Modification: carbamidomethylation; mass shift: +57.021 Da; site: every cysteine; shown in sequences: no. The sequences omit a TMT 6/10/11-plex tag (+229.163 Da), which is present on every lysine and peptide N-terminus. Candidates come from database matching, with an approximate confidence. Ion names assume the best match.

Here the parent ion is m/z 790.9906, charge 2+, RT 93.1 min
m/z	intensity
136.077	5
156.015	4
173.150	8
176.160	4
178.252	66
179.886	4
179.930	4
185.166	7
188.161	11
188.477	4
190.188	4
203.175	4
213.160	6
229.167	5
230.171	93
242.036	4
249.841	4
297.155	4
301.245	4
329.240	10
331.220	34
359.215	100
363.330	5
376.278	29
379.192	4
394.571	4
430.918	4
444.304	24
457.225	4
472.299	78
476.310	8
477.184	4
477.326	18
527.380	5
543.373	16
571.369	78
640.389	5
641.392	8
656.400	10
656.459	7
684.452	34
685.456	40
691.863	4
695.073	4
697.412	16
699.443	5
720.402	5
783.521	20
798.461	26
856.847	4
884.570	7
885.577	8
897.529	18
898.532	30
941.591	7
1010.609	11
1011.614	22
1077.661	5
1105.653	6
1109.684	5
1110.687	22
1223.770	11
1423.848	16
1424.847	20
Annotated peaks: b1 = 359.215 | whole tag = 230.171 | b2 = 472.299 | b3 = 571.369 | b4 = 684.452 | a1 = 331.220 | y1 = 376.278 | y5 = 798.461 | a2 = 444.304 | b5 = 783.521 | y6 = 897.529 | y2 = 477.326 | y4 = 697.412 | a3 = 543.373 | y7 = 1010.609 | b6 isotope = 885.577 | a4 = 656.459 | IV-CO internal = 185.166 | b6 = 884.570 | b7 = 941.591 | IV internal = 213.160 | y8 = 1109.684 | imm. Y = 136.077 | y3 = 640.389
Best hit: EIVIVTGYTK
Confidence: very strong
Precursor mass error: +4.8 ppm
Share of listed intensity explained: 63%
Bond coverage: 9 of 9
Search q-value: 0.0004
Species: Desulfitobacterium hafniense
Measured neutral mass: 1579.967 Da

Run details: The sample was obtained from Desulfitobacterium hafniense DCB-2. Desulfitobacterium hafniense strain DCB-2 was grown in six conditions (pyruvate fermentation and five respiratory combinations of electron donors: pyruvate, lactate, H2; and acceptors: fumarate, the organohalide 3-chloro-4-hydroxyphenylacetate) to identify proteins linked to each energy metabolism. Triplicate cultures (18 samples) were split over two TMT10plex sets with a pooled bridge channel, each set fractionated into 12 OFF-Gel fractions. Proteins were subjected to digestion with trypsin. These are HCD spectra acquired on Orbitrap Fusion Lumos.